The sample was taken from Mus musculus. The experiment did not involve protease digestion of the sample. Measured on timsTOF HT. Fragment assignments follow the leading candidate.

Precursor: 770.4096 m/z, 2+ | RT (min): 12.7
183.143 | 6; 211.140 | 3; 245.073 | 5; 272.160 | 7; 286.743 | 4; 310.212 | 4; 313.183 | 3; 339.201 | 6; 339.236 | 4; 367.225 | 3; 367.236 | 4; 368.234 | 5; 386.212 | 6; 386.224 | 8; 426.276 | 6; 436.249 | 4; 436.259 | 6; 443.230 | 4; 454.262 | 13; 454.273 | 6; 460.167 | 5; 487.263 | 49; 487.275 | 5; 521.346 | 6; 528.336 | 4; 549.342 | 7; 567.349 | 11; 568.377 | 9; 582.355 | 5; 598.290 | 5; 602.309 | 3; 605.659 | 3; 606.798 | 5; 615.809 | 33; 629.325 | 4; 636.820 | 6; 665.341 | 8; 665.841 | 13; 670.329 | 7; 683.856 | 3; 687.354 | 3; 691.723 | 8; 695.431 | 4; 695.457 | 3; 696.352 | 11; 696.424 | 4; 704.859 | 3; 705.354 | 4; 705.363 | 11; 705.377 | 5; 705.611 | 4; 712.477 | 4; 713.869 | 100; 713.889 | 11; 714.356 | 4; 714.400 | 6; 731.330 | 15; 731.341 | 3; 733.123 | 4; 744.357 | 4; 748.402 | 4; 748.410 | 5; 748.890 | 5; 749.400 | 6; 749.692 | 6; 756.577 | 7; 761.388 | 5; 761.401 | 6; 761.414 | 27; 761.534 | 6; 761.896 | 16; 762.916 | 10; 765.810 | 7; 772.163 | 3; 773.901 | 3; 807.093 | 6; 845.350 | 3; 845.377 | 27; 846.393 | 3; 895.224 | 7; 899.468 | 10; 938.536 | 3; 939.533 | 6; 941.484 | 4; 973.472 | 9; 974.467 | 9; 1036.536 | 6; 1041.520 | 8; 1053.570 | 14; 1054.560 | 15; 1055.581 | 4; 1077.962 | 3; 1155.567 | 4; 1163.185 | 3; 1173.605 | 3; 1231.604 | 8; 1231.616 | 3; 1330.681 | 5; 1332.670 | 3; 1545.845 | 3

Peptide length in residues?
14 amino acid residues.

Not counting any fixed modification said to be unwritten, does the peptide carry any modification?
No, there is none to report.

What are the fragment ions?
386.21 y3+ +PNR; 487.26 y4+ +T; 731.33 y6+ +ED; 845.38 y7+ +N; 973.47 y8+ +K; 1173.61 y10+ +SL; 615.81 y11++ +G; 665.34 y12++ +V; 713.87 y13++ +P; 211.14 b2+ +IP; 310.21 b3+ +V; 367.24 b4+ +G; 454.26 b5+ +S; 567.35 b6+ +L; 695.46 b7+ +K; 938.54 b9+ +NE; 1053.57 b10+ +D; 1155.57 y10-H2O+; 606.80 y11-H2O++; 704.86 y13-H2O++; 705.35 y13-NH3++; 436.26 b5-H2O+; 549.34 b6-H2O+; 1036.54 b10-NH3+; 761.40 precursor-H2O++; 761.90 precursor-NH3++; 460.17 internal-NEDT; 974.47 y8+ 13C

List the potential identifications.
IPVGSLKNEDTPNR (secure)

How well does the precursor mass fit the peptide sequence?
Taking 770.4099 as the calculated m/z, the error equals -0.4 ppm.

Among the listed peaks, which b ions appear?
b2, b3, b4, b5, b6, b7, b9 and b10.